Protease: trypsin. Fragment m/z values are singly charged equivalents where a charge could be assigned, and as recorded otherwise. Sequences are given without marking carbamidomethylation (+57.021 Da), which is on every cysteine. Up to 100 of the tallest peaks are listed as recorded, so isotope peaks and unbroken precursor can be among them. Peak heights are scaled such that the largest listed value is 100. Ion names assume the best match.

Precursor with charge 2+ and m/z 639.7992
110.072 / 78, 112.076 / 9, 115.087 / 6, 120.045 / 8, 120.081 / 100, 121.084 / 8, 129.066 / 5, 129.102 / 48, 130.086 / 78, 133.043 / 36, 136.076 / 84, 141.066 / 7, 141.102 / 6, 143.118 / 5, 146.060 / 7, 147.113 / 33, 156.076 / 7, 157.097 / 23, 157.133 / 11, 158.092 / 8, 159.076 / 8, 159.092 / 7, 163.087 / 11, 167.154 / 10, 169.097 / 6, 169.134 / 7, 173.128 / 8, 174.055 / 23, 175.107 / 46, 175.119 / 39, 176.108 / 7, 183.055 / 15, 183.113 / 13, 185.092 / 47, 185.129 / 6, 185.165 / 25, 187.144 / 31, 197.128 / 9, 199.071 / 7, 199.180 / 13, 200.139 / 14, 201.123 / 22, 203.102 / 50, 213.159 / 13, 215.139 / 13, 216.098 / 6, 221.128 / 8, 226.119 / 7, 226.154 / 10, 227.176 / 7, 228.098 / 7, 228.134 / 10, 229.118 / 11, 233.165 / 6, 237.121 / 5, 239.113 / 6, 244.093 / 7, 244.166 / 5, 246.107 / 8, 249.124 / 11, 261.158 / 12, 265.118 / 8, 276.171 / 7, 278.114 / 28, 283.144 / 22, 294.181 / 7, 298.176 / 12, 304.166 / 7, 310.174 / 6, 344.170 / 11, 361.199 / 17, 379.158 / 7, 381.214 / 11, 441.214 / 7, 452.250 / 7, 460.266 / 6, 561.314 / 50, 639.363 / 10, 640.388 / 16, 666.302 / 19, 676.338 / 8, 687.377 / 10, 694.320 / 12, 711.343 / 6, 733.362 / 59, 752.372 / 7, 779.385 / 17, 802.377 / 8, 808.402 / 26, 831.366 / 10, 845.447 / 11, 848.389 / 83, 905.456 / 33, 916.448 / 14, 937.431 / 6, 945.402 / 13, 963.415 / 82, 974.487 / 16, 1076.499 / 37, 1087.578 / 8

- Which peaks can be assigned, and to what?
  175.12 y1 +R, 361.20 y2 +W, 460.27 y3 +V, 561.31 y4 +T, 676.34 y5 +D, 733.36 y6 +G, 848.39 y7 +N(deam), 963.42 y8 +D, 1076.50 y9 +L, 203.10 b2 +TT, 158.09 y1-NH3, 344.17 y2-NH3, 831.37 y7-NH3, 945.40 y8-H2O, 185.09 b2-H2O, 298.18 b3-H2O, 175.11 a2, 159.09 W immonium

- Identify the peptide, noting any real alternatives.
  TTLDN(deam)GDTVWR (99%)

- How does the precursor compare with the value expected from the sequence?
  The error is -3.9 ppm relative to the theoretical m/z of 639.8017.